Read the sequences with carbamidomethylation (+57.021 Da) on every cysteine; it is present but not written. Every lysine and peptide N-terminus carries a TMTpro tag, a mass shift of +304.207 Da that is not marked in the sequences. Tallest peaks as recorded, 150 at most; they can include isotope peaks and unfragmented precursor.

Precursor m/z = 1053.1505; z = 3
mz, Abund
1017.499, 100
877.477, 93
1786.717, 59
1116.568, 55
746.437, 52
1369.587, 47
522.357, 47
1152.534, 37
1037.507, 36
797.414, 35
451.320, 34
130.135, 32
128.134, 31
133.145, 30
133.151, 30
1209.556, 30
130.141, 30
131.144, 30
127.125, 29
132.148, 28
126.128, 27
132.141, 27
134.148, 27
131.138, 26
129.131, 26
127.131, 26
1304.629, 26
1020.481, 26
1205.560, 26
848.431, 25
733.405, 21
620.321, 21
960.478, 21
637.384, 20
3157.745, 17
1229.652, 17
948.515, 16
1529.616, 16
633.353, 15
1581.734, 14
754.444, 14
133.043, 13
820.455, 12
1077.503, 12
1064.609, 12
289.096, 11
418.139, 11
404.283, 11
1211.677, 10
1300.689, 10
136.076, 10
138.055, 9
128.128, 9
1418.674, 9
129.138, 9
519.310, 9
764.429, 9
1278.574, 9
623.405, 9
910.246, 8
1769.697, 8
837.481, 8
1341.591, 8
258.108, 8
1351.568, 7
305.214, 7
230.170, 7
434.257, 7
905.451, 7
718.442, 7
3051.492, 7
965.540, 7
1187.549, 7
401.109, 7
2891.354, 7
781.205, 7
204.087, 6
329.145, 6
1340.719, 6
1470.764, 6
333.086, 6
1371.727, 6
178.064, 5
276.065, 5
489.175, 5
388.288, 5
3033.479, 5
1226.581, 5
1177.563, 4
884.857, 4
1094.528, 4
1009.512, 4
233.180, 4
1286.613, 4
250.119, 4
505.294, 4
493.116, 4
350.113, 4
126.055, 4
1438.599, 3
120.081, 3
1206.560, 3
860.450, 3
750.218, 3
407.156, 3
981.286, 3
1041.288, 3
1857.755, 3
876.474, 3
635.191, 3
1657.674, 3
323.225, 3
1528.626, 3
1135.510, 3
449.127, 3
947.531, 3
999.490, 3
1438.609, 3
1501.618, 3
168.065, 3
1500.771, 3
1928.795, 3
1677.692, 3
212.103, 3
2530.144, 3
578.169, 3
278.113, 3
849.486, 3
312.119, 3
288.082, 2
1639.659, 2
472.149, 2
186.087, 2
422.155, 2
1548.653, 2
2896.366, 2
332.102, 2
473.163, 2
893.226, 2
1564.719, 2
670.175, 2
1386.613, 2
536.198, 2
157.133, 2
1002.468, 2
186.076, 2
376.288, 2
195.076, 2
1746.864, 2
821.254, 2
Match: VDNLMCDGCCQEAAIVGYCDAK
Certainty: almost certain, 99%
Elemental formula: C117[13C]14H211N31[15N]4O44S5
Protein match: Profilin-2 (Pfn2, Q9EPC6)
Protein positions: 8-29
Order taken from the database: none
Annotated peaks: 126.128 = reporter, 127.125 = reporter, 127.131 = reporter, 128.128 = reporter, 128.134 = reporter, 129.131 = reporter, 129.138 = reporter, 130.135 = reporter, 130.141 = reporter, 131.138 = reporter, 131.144 = reporter, 132.141 = reporter, 132.148 = reporter, 133.043 = imm. C(cam), 133.145 = reporter, 133.151 = reporter, 134.148 = reporter, 136.076 = imm. Y, 258.108 = int. QE, 276.065 = int. CD, 289.096 = int. CQ, 305.214 = tag ion, 329.145 = int. QEA, 333.086 = int. CDG, 376.288 = a1+, 404.283 = b1+, 418.139 = int. CQE, 449.127 = int. CCQ, 451.320 = y1+, 489.175 = int. CQEA, 493.116 = int. CDGC, 519.310 = b2+, 522.357 = y2+, 578.169 = int. CCQE, 633.353 = b3+, 637.384 = y3+, 718.442 = a4+, 746.437 = b4+, 797.414 = y4+, 849.486 = a5+, 860.450 = b5-NH3+, 877.477 = b5+, 960.478 = y5+, 999.490 = y6-H2O+, 1009.512 = a6+, 1017.499 = y6+, 1020.481 = b6-NH3+, 1037.507 = b6+, 1116.568 = y7+, 1135.510 = b7-NH3+, 1152.534 = b7+, 1209.556 = b8+, 1229.652 = y8+, 1300.689 = y9+, 1341.591 = a9+, 1351.568 = b9-H2O+, 1369.587 = b9+, 1371.727 = y10+, 1500.771 = y11+, 1501.618 = a10+, 1529.616 = b10+, 1639.659 = b11-H2O+, 1657.674 = b11+, 1769.697 = b12-NH3+, 1786.717 = b12+, 1857.755 = b13+, 1928.795 = b14+

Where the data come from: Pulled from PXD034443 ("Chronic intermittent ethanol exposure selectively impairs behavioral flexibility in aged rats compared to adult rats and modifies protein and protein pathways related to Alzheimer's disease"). Organism: Rattus norvegicus. Conditions of this sample: material: hippocampus; time: young adult (8 weeks old at start); tmt mix: ethanol gavage and water gavage rats; fraction: 19. The enzyme used for digestion was trypsin. Source instrument: Q Exactive HF.